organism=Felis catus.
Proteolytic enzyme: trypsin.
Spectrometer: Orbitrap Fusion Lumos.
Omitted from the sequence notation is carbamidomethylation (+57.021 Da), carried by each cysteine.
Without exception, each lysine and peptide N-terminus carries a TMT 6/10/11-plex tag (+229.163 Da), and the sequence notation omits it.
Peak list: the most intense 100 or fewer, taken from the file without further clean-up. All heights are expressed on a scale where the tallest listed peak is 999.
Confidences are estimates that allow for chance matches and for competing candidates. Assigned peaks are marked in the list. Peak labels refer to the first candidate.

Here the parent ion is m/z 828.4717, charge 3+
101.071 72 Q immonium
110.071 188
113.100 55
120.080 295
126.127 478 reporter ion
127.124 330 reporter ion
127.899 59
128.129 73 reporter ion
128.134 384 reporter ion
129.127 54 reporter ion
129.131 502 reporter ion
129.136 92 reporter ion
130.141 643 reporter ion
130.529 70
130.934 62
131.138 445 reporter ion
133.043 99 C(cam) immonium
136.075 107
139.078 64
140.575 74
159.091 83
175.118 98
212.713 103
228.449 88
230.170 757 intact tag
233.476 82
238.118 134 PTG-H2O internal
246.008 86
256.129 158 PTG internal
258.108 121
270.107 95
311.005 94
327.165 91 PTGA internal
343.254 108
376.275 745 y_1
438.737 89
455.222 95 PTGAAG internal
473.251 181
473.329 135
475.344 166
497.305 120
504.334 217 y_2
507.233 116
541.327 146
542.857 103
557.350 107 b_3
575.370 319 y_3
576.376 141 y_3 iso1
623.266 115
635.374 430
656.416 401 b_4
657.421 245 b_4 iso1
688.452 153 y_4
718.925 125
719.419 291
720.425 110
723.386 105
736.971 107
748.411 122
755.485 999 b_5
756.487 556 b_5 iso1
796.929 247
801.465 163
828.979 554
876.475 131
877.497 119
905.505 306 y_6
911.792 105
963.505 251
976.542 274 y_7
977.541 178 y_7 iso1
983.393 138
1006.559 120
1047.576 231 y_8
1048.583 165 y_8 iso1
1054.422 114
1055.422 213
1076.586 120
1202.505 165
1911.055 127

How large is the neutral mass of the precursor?
A neutral mass of 2482.393 Da follows from (m/z − 1.00728) × 3.

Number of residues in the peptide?
Number of residues: 21.

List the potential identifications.
1. VEVVVPTGAAGNLAAGCLAQK (0.99)

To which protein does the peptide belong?
Threonine synthase-like 2 (THNSL2, A0ABI7W0C8), residues 259 to 279.

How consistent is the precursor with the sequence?
A theoretical m/z of 828.4734 puts the error at -2.0 ppm.

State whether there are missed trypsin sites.
Count: 0.

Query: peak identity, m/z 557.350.
The peak at m/z 557.350 is b_3: the first 3 residues (VEV), charge 1+.